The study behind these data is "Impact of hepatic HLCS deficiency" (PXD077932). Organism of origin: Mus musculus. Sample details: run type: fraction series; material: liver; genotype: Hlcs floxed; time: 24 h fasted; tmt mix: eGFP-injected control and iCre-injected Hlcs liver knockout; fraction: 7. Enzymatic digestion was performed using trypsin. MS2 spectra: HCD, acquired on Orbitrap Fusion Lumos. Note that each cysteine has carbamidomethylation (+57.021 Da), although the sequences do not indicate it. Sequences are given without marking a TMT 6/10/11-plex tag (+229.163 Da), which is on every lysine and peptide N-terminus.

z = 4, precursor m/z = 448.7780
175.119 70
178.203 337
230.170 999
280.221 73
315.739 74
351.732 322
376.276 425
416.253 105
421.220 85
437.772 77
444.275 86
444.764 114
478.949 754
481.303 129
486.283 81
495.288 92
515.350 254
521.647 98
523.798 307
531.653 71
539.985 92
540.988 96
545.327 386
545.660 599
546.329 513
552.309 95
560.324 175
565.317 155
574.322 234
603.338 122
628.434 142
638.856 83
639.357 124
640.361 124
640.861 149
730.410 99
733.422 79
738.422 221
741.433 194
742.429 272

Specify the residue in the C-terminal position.
K = lysine.

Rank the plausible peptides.
KDEGTGTLRK
Estimated confidence: 99%

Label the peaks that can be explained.
y1 at 376.276, y7++ at 481.303, y9++ at 603.338, b2++ at 351.732, b3++ at 416.253, b4++ at 444.764, b5++ at 495.288, b6++ at 523.798, b7++ at 574.322, y2-NH3 at 515.350, y3-NH3 at 628.434, b5-H2O++ at 486.283, b7-H2O++ at 565.317, prec-H2O++++ at 444.275, tag ion at 230.170